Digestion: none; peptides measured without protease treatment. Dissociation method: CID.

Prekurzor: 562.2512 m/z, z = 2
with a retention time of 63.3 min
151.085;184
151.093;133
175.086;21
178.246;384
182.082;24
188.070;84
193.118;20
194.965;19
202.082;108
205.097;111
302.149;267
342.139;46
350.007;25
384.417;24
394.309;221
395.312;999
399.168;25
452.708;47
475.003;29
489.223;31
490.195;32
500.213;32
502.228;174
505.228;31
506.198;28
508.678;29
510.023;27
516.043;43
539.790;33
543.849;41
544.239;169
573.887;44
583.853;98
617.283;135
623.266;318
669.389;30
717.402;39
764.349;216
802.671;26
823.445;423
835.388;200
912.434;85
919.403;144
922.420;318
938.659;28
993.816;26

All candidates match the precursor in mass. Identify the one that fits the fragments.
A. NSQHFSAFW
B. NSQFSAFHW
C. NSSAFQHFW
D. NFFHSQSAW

C.

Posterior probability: 0.99
Peak labels:
205.097  y1
489.223  y3
617.283  y4
764.349  y5
835.388  y6
922.420  y7
505.228  y8++
202.082  b2
919.403  b8
452.708  y7-H2O++
342.139  b4-H2O
490.195  b5-NH3